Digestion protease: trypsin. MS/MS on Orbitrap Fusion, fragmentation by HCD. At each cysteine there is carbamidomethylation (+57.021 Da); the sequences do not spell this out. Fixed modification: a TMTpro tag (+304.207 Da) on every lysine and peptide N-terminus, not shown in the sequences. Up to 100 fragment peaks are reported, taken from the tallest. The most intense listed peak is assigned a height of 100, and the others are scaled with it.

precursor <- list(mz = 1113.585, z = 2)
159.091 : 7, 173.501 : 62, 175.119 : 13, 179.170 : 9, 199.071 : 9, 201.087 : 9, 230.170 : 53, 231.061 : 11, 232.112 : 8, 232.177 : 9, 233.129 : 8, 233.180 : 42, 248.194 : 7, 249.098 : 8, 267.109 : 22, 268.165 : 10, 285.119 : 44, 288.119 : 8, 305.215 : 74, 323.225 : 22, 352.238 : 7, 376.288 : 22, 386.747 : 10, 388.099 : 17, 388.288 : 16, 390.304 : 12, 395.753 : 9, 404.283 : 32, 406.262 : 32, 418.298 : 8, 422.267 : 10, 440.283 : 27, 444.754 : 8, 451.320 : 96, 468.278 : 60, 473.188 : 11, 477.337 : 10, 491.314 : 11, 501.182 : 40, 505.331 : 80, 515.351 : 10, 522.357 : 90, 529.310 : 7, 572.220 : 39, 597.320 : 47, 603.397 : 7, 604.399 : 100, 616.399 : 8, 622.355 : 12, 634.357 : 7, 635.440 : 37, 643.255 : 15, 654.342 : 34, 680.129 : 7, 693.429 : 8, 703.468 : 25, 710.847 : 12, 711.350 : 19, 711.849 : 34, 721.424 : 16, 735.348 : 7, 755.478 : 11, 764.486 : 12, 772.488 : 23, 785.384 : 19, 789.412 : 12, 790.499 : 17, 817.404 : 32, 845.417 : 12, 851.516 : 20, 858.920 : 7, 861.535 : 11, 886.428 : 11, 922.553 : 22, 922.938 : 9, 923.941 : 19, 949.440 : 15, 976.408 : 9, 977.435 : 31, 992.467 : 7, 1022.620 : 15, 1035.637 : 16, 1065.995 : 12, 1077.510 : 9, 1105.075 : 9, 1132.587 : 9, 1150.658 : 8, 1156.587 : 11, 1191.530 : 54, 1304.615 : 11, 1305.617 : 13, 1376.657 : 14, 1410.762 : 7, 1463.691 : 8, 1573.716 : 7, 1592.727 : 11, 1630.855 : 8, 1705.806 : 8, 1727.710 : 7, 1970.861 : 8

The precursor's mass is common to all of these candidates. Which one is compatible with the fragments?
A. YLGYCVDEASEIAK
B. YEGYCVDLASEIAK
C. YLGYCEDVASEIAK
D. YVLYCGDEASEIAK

Selected: B, YEGYCVDLASEIAK. b and y ions that find a matching peak: 8 for A, 15 for B, 8 for C and 8 for D.

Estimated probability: 99%
Fragment assignments: {"288.12": "internal ASE", "305.22": "intact tag", "440.28": "a(1)", "451.32": "y(1)", "468.28": "b(1)", "505.33": "y(2)-NH3", "522.36": "y(2)", "597.32": "b(2)", "635.44": "y(3)", "654.34": "b(3)", "764.49": "y(4)", "789.41": "a(4)", "817.40": "b(4)", "851.52": "y(5)", "922.55": "y(6)", "949.44": "a(5)", "977.44": "b(5)", "1035.64": "y(7)", "1105.08": "precursor-NH3^2", "1150.66": "y(8)", "1191.53": "b(7)", "1304.62": "b(8)", "1305.62": "b(8) 13C", "1573.72": "b(11)-H2O"}